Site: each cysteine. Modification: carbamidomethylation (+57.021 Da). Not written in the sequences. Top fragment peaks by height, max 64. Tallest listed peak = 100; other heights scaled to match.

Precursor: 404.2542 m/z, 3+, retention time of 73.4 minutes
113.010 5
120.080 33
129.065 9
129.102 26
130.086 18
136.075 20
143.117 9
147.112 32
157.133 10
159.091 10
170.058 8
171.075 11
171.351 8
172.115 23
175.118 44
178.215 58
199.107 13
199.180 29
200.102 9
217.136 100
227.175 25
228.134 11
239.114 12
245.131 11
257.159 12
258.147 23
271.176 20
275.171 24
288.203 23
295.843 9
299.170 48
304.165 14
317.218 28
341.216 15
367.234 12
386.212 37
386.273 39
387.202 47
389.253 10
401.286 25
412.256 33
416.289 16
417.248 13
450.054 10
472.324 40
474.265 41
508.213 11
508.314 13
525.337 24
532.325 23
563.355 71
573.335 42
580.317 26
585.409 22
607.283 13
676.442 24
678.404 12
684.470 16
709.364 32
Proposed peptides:
1. IILNALVAQQK (prob. 0.99)
Modifications: none; Precursor mass error: -3.1 ppm; Intensity explained: 22%; Bond coverage: 6 of 10; Source protein: Acyl-CoA:lysophosphatidylglycerol acyltransferase 1 (LPGAT1, Q92604); Position in protein: 220-230; Measured neutral mass: 1209.741 Da; Order not shown by the fragments: L3-A5, A8-Q9
Peak annotations: 147.112 y1+, 275.171 y2+, 474.265 y4+, 573.335 y5+, 227.175 b2+, 525.337 b5+, 129.102 y1-H2O+, 130.086 y1-NH3+, 257.159 y2-H2O+, 258.147 y2-NH3+, 508.314 b5-NH3+, 199.180 a2+

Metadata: Sample species: Homo sapiens. The sample: material: retinal pigment epithelium, organelle-enriched fraction; clinical group: early AMD (Minnesota Grading System stage 2). Protein digestion was performed with trypsin. Acquired on Orbitrap Fusion Lumos.